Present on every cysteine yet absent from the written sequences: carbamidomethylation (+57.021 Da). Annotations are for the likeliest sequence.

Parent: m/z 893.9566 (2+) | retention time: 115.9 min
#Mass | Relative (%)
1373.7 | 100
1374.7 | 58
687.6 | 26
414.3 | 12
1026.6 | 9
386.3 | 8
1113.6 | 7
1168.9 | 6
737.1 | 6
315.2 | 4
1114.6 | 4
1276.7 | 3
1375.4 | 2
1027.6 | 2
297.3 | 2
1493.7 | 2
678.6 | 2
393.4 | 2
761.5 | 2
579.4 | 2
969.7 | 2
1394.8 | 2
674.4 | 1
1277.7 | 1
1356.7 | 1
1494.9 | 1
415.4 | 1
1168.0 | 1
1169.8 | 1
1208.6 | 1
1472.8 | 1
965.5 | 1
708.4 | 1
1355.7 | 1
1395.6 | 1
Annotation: y5+ 579.4; y6+ +E 708.4; y9+ +GFN 1026.6; y10+ +S 1113.6; y11+ +Y 1276.7; y12+ +P 1373.7; y12++ 687.6; y13++ +V 737.1; b3+ +VTN 315.2; b4+ +V 414.3; b6+ +PY 674.4; b9+ +SGF 965.5; b11+ +NE 1208.6; b14+ +SVV 1493.7; b3-H2O+ 297.3; a4+ 386.3; b4+ isotope 415.4; y9+ isotope 1027.6; y10+ isotope 1114.6; y12+ isotope 1374.7; b14+ isotope 1494.9
Sequence: VTNVPYSGFNESVVFK, probability 99%
Modifications: none | Calculated monoisotopic mass: 1785.8938 Da | Error: +2.7 ppm | Intensity explained: 91% | Backbone bonds with an ion: 9 of 15 | From protein: Putative inactivated Zn-dependent peptidase, PMBA ortholog (pmbA, Q6MPA0) | Location: 140-155 | Protein's organism: Bdellovibrio bacteriovorus | Neutral mass: 1785.899 Da

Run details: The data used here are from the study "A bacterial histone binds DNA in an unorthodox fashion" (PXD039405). The sample: organism: Bdellovibrio bacteriovorus; material: cells; extract: sucrose gradient top fraction (soluble cytosolic proteins); method: LTQ Orbitrap Velos, CID, 120 min stepped gradient. Peptides were generated by digestion with trypsin. Fragmentation was carried out by CID. The fragment scans are low resolution (about ±0.5 m/z).